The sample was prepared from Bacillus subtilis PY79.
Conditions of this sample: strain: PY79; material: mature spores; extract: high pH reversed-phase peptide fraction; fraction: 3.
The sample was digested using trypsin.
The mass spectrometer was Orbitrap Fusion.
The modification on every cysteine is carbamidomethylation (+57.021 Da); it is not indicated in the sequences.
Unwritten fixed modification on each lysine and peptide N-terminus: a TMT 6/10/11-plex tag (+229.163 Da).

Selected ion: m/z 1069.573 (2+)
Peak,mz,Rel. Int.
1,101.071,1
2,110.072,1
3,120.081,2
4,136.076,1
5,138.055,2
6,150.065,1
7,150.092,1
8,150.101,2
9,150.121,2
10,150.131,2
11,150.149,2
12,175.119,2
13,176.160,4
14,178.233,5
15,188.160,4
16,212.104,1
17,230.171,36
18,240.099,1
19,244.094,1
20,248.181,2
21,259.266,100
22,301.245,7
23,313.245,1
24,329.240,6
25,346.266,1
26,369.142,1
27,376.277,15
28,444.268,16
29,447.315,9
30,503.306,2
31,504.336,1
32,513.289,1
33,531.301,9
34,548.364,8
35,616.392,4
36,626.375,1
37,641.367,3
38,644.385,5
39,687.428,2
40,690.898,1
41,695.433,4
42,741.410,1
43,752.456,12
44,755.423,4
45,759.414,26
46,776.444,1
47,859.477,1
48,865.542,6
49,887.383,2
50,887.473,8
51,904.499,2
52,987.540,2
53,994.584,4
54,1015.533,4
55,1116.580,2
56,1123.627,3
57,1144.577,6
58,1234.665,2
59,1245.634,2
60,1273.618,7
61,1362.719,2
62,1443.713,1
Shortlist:
- VDSLDQQEELGFTAK (prob. 99%)
Mods: only the fixed ones
Elemental formula: C88[13C]8H154N20[15N]2O32
Bonds covered: 14 of 14
Protein match: DNA ligase (ligA, O31498)
Taxon: Bacillus subtilis
Order not shown by the fragments: none
Marked peaks: [(101.071, "imm Q"), (120.081, "imm F"), (230.171, "cleaved tag"), (244.094, "internal-DQ"), (301.245, "a1"), (329.240, "b1"), (376.277, "y1"), (444.268, "b2"), (447.315, "y2"), (503.306, "a3"), (513.289, "b3-H2O"), (531.301, "b3"), (548.364, "y3"), (616.392, "a4"), (626.375, "b4-H2O"), (644.385, "b4"), (695.433, "y4"), (741.410, "b5-H2O"), (752.456, "y5"), (759.414, "b5"), (859.477, "a6"), (865.542, "y6"), (887.473, "b6"), (987.540, "a7"), (994.584, "y7"), (1015.533, "b7"), (1116.580, "a8"), (1123.627, "y8"), (1144.577, "b8"), (1234.665, "y9-NH3"), (1273.618, "b9"), (1362.719, "y10-NH3"), (1443.713, "b11")]